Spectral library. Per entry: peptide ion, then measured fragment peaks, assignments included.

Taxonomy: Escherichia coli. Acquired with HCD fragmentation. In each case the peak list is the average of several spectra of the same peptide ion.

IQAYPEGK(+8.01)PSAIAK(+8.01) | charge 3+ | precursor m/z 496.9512
90.0949 84
91.0545 9
101.0712 13 imm Q
102.0552 13 imm E
110.0714 62
115.0867 6
119.0493 6
120.0809 25
127.0866 6
129.0659 8
129.1023 82
130.0863 7
131.1179 28
136.0756 100 imm Y
137.1034 22
137.1164 93 y1-H2O
141.1021 17
147.1125 7
155.0814 14
155.1269 25 y1
157.0607 5
157.0970 5
157.1334 6
167.0816 7
167.0926 8
169.0970 15
172.1080 10
175.1189 19
181.0970 7
182.0924 9
183.1491 9
185.0920 6
186.1236 9
194.1377 14
197.1284 6
199.1076 23
200.1029 10
202.0820 11
207.1127 17
208.0968 9
211.1439 7
217.1333 17
225.1232 9 b2-NH3
226.1640 17 y2
227.1024 23
235.1439 6
238.1183 12 PSA-H2O internal
242.1494 17 b2
245.1281 12
256.1289 22 PSA internal
284.1237 12 PEG internal
313.1865 8 b3
316.1652 6
341.2179 13
363.1658 6 QAY internal
369.2129 12 PSAI internal
440.2501 6 PSAIA internal
507.3013 13 y10 2+
594.3697 39 y6
675.3536 6
787.5000 14 y8
788.4370 6
916.5425 8 y9
1013.5966 11 y10
P(correct): 99%

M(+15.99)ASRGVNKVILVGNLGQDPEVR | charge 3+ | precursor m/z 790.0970
226.1202 8
230.1152 6
234.1465 4
243.1473 7
274.1894 4 y2
289.1894 4
339.2055 5
397.2124 4
399.2378 6 GVNK internal
468.2491 9
480.2965 5
498.3070 17
500.2862 33 y4
581.3334 11
611.3924 12
615.3158 3 y5
617.2975 8
642.3286 3
680.4021 20
695.4146 3
725.4796 3
730.3819 3
745.3960 3
762.8852 3
770.3885 3
780.5007 3
800.3953 8 y7
808.4990 11
824.5510 5
844.4236 3
879.5736 7
889.5554 3
890.5479 3
907.5676 47
909.5480 6
913.4783 3 y8
940.5205 6
945.5420 6
946.5125 3
953.4604 4
954.0493 67 y18 2+
983.0173 9
1006.5041 5
1015.0127 26
1015.5322 49
1015.9996 14
1027.5233 5 y9
1084.5461 31 y10
1089.5066 5
1119.6531 6
1136.6754 100
1138.6796 15
1174.6085 4
1183.6149 16 y11
1237.5740 5
1238.5725 6
1296.7012 17 y12
1299.6597 2
1408.8101 7
1409.7863 24 y13
1412.7466 3
1508.8567 8 y14
1614.7722 3
1907.0979 3 y18
P(correct): 99%

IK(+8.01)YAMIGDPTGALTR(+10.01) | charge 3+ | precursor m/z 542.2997
90.0947 71
91.0544 10
101.0710 10
104.0528 20 imm M
110.0712 31
115.0865 10
120.0806 16
127.0863 7
136.0753 68 imm Y
137.1161 100
141.1018 8
157.1331 21
167.1032 13
169.0967 17
169.1330 13
171.1123 21
175.1185 9
185.1270 57 y1
185.1644 18
187.1435 13
197.1279 8
199.1071 8
199.1799 61
201.1229 8
207.1122 15
213.1591 9
215.1385 13
217.1363 14
226.1178 10
227.1747 31
230.1127 7 TGA internal
235.1069 30
255.1443 27
268.1505 16
268.1644 7 y2-H2O
272.1708 14
274.1862 9
286.1742 11 y2
328.1733 7
351.2377 10
366.1472 9 YAM internal
369.1872 9
379.2325 10
399.2106 10
399.2572 12 y3
450.2698 7
470.2948 11 y4
507.2915 13
517.2536 26
527.3160 67 y5
530.2505 8
577.2760 12
628.3633 48 y6
638.3478 13
646.2959 34
652.3633 9
663.3793 9
690.3605 13
707.4048 34 y7-H2O
725.4157 43 y7
759.3796 37
827.4189 13
858.4475 51
1052.5294 16
P(correct): 99%